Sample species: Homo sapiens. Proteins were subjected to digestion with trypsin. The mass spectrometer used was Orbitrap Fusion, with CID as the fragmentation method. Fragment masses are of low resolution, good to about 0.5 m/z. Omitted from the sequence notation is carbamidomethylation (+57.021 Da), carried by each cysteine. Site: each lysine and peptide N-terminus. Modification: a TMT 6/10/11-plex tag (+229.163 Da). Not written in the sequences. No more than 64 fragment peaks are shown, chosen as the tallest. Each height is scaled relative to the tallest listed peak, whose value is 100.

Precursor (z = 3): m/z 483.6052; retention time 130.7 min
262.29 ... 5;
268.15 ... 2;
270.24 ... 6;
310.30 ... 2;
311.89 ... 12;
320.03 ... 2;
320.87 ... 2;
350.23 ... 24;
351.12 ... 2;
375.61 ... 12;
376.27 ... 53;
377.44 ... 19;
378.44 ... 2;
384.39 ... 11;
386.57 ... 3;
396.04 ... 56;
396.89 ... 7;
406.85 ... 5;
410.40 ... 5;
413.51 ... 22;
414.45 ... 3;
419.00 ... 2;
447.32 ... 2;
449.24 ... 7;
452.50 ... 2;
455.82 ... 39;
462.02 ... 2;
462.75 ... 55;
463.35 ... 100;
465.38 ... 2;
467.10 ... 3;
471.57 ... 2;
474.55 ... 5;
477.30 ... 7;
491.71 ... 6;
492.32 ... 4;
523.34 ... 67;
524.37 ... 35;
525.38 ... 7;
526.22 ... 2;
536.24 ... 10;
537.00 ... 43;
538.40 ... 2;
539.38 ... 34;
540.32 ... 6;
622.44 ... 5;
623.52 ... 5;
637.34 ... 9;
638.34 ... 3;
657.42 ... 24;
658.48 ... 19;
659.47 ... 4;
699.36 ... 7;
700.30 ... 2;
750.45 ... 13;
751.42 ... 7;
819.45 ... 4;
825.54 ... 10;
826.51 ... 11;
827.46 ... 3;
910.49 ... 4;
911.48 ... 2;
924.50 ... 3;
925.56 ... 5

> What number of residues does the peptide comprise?
7 residues long.

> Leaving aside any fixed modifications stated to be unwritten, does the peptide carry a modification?
No reportable modification.

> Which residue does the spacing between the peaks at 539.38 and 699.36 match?
Gap 159.98: cysteine (C) with carbamidomethylation, residue mass 160.03.

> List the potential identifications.
  FPYLCYK: 0.99

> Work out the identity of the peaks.
350.23 (y3^2+) | 375.61 (b4^2+) | 376.27 (y1) | 377.44 (y1 isotope) | 406.85 (y4^2+) | 455.82 (b5^2+) | 537.00 (y6^2+) | 539.38 (y2) | 540.32 (y2 isotope) | 637.34 (b3) | 638.34 (b3 isotope) | 699.36 (y3) | 700.30 (y3 isotope) | 750.45 (b4) | 751.42 (b4 isotope) | 910.49 (b5) | 911.48 (b5 isotope)

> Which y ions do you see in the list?
y1, y2, y3, y4 and y6.

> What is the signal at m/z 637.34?
The ion b3 accounts for m/z 637.34: the first 3 residues (FPY), charge 1+.